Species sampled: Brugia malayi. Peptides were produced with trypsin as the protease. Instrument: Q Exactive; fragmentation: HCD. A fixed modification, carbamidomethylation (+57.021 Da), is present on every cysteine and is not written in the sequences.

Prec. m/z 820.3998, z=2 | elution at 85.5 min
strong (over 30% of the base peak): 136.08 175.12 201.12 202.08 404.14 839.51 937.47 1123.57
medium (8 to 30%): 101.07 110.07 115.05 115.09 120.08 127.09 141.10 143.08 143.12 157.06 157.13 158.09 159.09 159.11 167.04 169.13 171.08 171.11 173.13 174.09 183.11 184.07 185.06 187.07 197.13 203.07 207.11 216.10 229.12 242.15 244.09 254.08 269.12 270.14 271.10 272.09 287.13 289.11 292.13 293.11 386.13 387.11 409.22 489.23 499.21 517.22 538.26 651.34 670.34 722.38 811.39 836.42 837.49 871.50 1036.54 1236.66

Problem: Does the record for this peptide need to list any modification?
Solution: The answer is no.

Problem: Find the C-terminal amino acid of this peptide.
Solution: R (arginine).

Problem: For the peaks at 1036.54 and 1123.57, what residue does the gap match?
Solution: Subtraction gives 87.03, which matches the residue mass of serine (S) (87.03).

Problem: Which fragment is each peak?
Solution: 175.12: y1, 409.22: y3, 538.26: y4, 651.34: y5, 722.38: y6, 836.42: y7, 937.47: y8, 1036.54: y9, 1123.57: y10, 1236.66: y11, 202.08: b2, 289.11: b3, 404.14: b4, 517.22: b5, 158.09: y1-NH3, 184.07: b2-H2O, 185.06: b2-NH3, 271.10: b3-H2O, 272.09: b3-NH3, 386.13: b4-H2O, 387.11: b4-NH3, 499.21: b5-H2O, 174.09: a2, 489.23: a5, 811.39: prec-H2O²⁺, 173.13: int. IS-CO, 183.11: int. IS-H2O, 201.12: int. IS, 203.07: int. SD, 216.10: int. TN, 229.12: int. DI, 269.12: int. TNA-H2O, 287.13: int. TNA, 120.08: imm F

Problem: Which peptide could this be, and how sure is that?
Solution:
#1 SNSDISVTNAIESFR	99%